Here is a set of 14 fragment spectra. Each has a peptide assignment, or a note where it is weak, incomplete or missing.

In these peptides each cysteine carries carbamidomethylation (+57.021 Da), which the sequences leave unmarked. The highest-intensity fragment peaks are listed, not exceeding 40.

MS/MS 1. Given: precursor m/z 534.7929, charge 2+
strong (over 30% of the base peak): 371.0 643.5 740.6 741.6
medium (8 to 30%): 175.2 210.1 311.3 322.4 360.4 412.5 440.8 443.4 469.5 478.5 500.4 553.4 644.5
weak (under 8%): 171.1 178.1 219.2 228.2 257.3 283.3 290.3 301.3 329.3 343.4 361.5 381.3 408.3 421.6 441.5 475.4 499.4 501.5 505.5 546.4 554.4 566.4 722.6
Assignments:
175.2 → y1 +R
360.4 → y3 +GK
475.4 → y4 +D
546.4 → y5 +A
643.5 → y6 +P
322.4 → y6++
740.6 → y7 +P
371.0 → y7++
478.5 → y10++ +GGT
171.1 → b2 +LG
228.2 → b3 +G
329.3 → b4 +T
343.4 → y3-NH3
722.6 → y7-H2O
412.5 → y8-H2O++
440.8 → y9-H2O++
469.5 → y10-H2O++
311.3 → b4-H2O
408.3 → b5-H2O
505.5 → b6-H2O
301.3 → a4
566.4 → a7
644.5 → y6 13C
741.6 → y7 13C
Sequence: LGGTPPADGKR (confidence 99%)

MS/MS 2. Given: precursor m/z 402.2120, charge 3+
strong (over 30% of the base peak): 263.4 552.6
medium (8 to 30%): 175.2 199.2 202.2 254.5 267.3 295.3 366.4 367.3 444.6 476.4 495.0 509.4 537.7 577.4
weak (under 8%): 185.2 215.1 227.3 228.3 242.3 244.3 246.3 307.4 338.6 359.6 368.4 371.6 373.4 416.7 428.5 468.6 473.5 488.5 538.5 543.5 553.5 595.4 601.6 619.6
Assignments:
295.3 → y5++
538.5 → y9++
Sequence: EFPNQESLLK (confidence 75%)

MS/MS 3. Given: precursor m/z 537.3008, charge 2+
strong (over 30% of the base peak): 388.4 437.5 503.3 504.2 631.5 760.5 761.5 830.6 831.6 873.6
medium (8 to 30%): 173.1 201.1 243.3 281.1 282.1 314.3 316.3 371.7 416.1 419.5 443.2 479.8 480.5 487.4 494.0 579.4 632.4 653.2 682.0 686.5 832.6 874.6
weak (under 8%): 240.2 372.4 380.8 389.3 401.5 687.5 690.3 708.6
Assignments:
388.4 → y3 +VNR
503.3 → y4 +D
631.5 → y5 +K
316.3 → y5++
760.5 → y6 +E
380.8 → y6++
873.6 → y7 +I
437.5 → y7++
494.0 → y8++ +L
201.1 → b2 +SL
314.3 → b3 +I
686.5 → b6 +EKD
243.3 → y4-H2O++
173.1 → a2
389.3 → y3 13C
632.4 → y5 13C
687.5 → b6 13C
761.5 → y6 13C
874.6 → y7 13C
Sequence: SLIEKDVNR (confidence 99%)

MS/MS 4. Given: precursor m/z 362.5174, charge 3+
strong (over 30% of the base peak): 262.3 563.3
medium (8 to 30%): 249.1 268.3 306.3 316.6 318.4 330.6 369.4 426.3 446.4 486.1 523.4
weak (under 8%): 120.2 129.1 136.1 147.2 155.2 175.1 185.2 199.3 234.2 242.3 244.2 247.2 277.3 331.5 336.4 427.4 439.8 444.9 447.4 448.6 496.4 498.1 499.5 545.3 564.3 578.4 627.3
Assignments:
175.1 → y1 +R
369.4 → y3 +PP
426.3 → y4 +G
523.4 → y5 +P
262.3 → y5++
486.1 → y9++
244.2 → b2 +DK
563.3 → b5 +DGF
330.6 → b6++ +P
120.2 → F immonium
427.4 → y4 13C
564.3 → b5 13C
Sequence: DKDGFPGPPR (confidence 99%)

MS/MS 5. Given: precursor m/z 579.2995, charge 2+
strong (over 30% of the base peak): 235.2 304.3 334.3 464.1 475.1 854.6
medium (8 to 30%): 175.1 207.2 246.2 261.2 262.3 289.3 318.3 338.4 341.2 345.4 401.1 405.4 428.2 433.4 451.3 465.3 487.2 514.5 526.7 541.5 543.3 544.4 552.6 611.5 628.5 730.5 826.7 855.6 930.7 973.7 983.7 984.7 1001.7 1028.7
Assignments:
175.1 → y1 +R
304.3 → y2 +E
433.4 → y3 +E
730.5 → y6 +LSP
930.7 → y8 +AE
1001.7 → y9 +A
428.2 → b4
541.5 → b5 +L
628.5 → b6 +S
854.6 → b8 +PE
611.5 → b6-NH3
855.6 → b8 13C
Sequence: RAAELSPEER (confidence 99%)

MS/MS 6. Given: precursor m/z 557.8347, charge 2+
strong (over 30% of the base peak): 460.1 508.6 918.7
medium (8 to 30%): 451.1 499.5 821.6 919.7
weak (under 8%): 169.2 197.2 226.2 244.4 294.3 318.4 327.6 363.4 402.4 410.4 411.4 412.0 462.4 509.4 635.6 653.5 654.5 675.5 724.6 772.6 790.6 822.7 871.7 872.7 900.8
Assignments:
653.5 → y6
327.6 → y6++
724.6 → y7 +A
821.6 → y8 +P
411.4 → y8++
918.7 → y9 +P
460.1 → y9++
508.6 → y10++ +P
197.2 → b2 +VP
294.3 → b3 +P
462.4 → b5 +PA
871.7 → b9
451.1 → y9-H2O++
499.5 → y10-H2O++
169.2 → a2
654.5 → y6 13C
822.7 → y8 13C
872.7 → b9 13C
919.7 → y9 13C
Sequence: VPPPAPPSKPK (confidence 99%)

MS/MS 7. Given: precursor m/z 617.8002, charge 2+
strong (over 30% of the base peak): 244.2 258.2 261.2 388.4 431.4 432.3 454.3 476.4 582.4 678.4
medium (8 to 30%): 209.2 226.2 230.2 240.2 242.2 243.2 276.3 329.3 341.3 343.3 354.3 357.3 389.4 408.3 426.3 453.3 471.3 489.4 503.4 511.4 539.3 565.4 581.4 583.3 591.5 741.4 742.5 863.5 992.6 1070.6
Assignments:
276.3 → y2 +EK
389.4 → y3 +L
476.4 → y4 +S
591.5 → y5 +D
678.4 → y6 +S
863.5 → y8 +GK
992.6 → y9 +E
243.2 → b2 +QN
258.2 → y2-H2O
226.2 → b2-NH3
354.3 → b3-H2O
539.3 → b5-H2O
741.4 → b7-H2O
1070.6 → b10-H2O
Sequence: QNEGKSDSLEK (confidence 99%)

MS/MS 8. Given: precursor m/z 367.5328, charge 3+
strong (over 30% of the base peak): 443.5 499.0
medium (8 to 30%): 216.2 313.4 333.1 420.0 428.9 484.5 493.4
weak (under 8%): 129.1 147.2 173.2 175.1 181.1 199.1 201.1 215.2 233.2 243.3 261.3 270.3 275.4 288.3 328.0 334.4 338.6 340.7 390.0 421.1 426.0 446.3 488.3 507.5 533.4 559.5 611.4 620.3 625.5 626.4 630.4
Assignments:
488.3 → y4
625.5 → y5 +H
313.4 → y5++
443.5 → y7++ +FI
507.5 → y8++ +Q
216.2 → b2 +SQ
626.4 → y5 13C
Sequence: SQFIHNNLK (confidence 99%)

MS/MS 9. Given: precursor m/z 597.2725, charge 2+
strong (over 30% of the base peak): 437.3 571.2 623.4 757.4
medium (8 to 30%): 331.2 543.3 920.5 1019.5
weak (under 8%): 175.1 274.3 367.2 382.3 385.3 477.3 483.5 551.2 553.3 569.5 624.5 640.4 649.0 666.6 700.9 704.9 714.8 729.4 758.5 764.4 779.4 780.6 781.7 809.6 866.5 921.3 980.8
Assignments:
274.3 → y2 +VR
437.3 → y3 +Y
623.4 → y4 +W
809.6 → y5 +W
477.3 → y7++ +SG
385.3 → b4
571.2 → b5 +W
757.4 → b6 +W
920.5 → b7 +Y
1019.5 → b8 +V
367.2 → b4-H2O
553.3 → b5-H2O
543.3 → a5
729.4 → a6
624.5 → y4 13C
758.5 → b6 13C
921.3 → b7 13C
Sequence: (-17.03)-QESGWWYVR (confidence 99%)

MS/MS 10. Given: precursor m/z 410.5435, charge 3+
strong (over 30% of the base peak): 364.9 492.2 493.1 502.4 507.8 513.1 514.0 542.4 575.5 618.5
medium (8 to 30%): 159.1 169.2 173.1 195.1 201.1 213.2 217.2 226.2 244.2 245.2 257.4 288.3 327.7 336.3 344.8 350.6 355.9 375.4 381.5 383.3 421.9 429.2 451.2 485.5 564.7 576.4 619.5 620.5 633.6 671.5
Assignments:
244.2 → y2 +PK
502.4 → y4 +EE
542.4 → b10++
226.2 → y2-H2O
364.9 → y6++ or b7++
429.2 → b8++ or y7++
Sequence: QMGGQLLEEPK (confidence 70%)

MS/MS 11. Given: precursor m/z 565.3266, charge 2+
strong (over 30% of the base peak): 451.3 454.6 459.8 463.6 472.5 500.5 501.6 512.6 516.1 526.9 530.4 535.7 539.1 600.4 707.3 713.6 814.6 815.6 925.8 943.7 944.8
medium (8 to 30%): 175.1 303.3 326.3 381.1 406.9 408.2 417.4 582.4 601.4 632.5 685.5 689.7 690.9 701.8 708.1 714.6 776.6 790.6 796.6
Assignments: none made
Sequence: unassigned

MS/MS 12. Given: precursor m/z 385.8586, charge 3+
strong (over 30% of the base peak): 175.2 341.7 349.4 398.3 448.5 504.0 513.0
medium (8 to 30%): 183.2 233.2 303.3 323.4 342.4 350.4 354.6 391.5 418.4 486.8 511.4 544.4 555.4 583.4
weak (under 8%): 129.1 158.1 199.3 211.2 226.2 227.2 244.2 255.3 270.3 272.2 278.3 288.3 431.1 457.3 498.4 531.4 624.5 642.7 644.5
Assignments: none made
Sequence: no confident match

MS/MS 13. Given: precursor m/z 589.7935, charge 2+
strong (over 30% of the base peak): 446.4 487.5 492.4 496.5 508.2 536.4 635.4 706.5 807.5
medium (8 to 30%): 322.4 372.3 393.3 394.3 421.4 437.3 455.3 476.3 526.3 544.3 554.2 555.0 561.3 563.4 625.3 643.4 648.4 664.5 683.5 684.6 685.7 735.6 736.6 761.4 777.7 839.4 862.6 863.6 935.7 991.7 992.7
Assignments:
322.4 → y2 +FR
421.4 → y3 +V
536.4 → y4 +D
635.4 → y5 +V
706.5 → y6 +A
807.5 → y7 +T
935.7 → y8 +Q
372.3 → b3 +ENQ
544.3 → b5 +TA
643.4 → b6 +V
455.3 → b4-H2O
526.3 → b5-H2O
625.3 → b6-H2O
839.4 → b8-H2O
Sequence: ENQTAVDVFR (confidence 99%)

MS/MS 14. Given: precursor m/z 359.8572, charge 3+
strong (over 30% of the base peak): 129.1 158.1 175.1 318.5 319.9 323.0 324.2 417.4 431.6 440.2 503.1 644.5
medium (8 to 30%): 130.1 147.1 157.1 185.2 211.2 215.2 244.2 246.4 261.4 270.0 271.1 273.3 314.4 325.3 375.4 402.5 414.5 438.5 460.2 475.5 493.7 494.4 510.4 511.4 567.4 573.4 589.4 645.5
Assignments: none made
Sequence: no peptide assigned

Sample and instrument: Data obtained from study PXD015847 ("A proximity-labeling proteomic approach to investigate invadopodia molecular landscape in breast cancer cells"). The sample was sourced from Homo sapiens. BioID proximity biotinylation was used to map the in-cell neighbours of the invadopodia protein Tks5 in MDA-MB-231 breast cancer cells seeded on gelatin. Biotinylated proteins captured from cells expressing full-length Tks5-BirA*, PX-domain-deleted Tks5-BirA* (short form, not localized to invadopodia) or BirA* alone were compared by label-free quantification, with biological duplicates each injected three times. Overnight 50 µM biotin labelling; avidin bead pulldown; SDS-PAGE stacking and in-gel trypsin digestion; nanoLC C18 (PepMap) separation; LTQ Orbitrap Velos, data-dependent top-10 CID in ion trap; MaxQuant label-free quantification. Proteins were digested with trypsin. The peptides were measured on LTQ Orbitrap Velos. Fragment masses are of low resolution, good to about 0.5 m/z.